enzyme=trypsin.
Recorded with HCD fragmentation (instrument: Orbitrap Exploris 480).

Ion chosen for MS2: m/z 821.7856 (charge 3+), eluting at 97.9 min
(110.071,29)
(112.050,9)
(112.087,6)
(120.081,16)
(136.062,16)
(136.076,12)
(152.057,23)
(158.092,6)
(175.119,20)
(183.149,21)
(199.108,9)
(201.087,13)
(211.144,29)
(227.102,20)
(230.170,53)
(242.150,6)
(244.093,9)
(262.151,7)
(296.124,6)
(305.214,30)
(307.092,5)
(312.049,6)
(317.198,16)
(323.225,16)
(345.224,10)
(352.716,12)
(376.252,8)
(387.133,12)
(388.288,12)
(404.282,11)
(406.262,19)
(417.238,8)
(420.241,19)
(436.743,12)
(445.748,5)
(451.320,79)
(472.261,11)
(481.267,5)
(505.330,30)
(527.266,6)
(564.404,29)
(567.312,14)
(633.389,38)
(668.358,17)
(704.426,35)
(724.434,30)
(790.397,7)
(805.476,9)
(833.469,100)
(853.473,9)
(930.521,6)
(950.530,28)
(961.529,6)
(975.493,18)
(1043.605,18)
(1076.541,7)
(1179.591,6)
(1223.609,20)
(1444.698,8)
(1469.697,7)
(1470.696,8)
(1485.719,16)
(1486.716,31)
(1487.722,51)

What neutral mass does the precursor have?
A neutral mass of 2462.335 Da follows from (m/z − 1.00728) × 3.

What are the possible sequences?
{"[TMTpro]-TVQAEPLIQDNPEC[Carbamidomethyl]LK[TMTpro]": "99%"}

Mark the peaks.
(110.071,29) ?
(112.050,9) ?
(112.087,6) ?
(120.081,16) ?
(136.062,16) ?
(136.076,12) ?
(152.057,23) ?
(158.092,6) ?
(175.119,20) ?
(183.149,21) ?
(199.108,9) ?
(201.087,13) ?
(211.144,29) ?
(227.102,20) ?
(230.170,53) ?
(242.150,6) ?
(244.093,9) ?
(262.151,7) ?
(296.124,6) ?
(305.214,30) tag ion
(307.092,5) ?
(312.049,6) ?
(317.198,16) ?
(323.225,16) ?
(345.224,10) ?
(352.716,12) ?
(376.252,8) ?
(387.133,12) int. PEC[Carbamidomethyl]
(388.288,12) ?
(404.282,11) ?
(406.262,19) b1
(417.238,8) ?
(420.241,19) ?
(436.743,12) ?
(445.748,5) ?
(451.320,79) y1
(472.261,11) ?
(481.267,5) ?
(505.330,30) b2
(527.266,6) ?
(564.404,29) y2
(567.312,14) int. PLIQD
(633.389,38) b3
(668.358,17) ?
(704.426,35) b4
(724.434,30) y3
(790.397,7) ?
(805.476,9) a5
(833.469,100) b5
(853.473,9) y4
(930.521,6) b6
(950.530,28) y5
(961.529,6) ?
(975.493,18) ?
(1043.605,18) b7
(1076.541,7) ?
(1179.591,6) y7
(1223.609,20) ?
(1444.698,8) ?
(1469.697,7) ?
(1470.696,8) ?
(1485.719,16) ?
(1486.716,31) ?
(1487.722,51) ?

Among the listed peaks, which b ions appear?
b1, b2, b3, b4, b5, b6 and b7.